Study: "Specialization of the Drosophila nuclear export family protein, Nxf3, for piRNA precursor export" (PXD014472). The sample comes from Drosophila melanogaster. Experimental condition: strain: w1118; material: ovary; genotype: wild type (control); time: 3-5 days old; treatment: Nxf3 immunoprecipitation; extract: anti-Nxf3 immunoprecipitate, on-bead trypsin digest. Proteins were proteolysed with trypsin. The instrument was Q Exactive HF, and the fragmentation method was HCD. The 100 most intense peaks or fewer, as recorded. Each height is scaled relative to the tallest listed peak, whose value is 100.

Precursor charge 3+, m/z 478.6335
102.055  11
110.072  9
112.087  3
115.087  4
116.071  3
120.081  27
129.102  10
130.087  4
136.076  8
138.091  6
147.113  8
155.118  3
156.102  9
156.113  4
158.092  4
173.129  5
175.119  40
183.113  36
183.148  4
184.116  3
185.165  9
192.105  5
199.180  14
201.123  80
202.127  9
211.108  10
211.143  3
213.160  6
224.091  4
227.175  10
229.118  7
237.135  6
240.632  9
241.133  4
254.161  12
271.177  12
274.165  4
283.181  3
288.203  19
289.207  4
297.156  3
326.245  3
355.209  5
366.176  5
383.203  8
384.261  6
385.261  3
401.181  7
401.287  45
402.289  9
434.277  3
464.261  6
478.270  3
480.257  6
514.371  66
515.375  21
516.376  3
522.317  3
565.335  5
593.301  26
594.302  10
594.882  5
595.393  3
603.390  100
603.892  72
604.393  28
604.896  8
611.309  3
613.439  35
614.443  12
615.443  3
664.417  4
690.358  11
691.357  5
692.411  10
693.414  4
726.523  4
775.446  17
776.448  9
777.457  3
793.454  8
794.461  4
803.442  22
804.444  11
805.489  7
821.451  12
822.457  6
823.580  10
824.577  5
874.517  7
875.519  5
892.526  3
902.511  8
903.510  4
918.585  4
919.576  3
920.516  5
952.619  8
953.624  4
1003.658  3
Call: EVPREPLVILIR
Chance of being right: 0.99
Monoisotopic mass: 1432.8766 Da
Precursor error: +1.5 ppm
Protein match: Pescadillo homolog (CG4364, Q9VL96)
Residues: 336-347
Order taken from the database: E1-V2, P3-R4
Fragment matches: 603.390 = y10²⁺; 201.123 = a2; 603.892 = y10²⁺ iso1; 514.371 = y4; 401.287 = y3; 175.119 = y1; 613.439 = y5; 604.393 = y10²⁺ iso2; 593.301 = b5-H2O; 803.442 = b7-H2O; 515.375 = y4 iso1; 288.203 = y2; 199.180 = int IL-CO; 271.177 = y2-NH3; 821.451 = b7; 614.443 = y5 iso1; 254.161 = int PR; 690.358 = b6-H2O; 804.444 = b7-H2O iso1; 102.055 = a1; 692.411 = int PREPLV; 227.175 = int IL; 823.580 = y7; 211.108 = b2-H2O; 594.302 = b5-H2O iso1; 185.165 = int LV-CO; 202.127 = a2 iso1; 402.289 = y3 iso1; 383.203 = int PRE; 604.896 = y10²⁺ iso3; 793.454 = a7; 952.619 = y8; 902.511 = b8-H2O; 229.118 = b2; 464.261 = b4-H2O; 213.160 = int LV; 384.261 = y3-NH3; 822.457 = b7 iso1; 480.257 = int PREP; 565.335 = b10-NH3²⁺; 594.882 = y10-NH3²⁺; 824.577 = y7 iso1; 920.516 = b8; 691.357 = b6-H2O iso1; 158.092 = y1-NH3; 903.510 = b8-H2O iso1; 183.148 = int PL-CO; 726.523 = y6; 794.461 = a7 iso1; 953.624 = y8 iso1; 693.414 = int PREPLV iso1; 289.207 = y2 iso1; 112.087 = imm. R-NH3; 892.526 = a8; 385.261 = y3-NH3 iso1; 326.245 = int LVI; 611.309 = b5; 211.143 = int PL; 516.376 = y4 iso2; 615.443 = y5 iso2; 297.156 = b5-H2O²⁺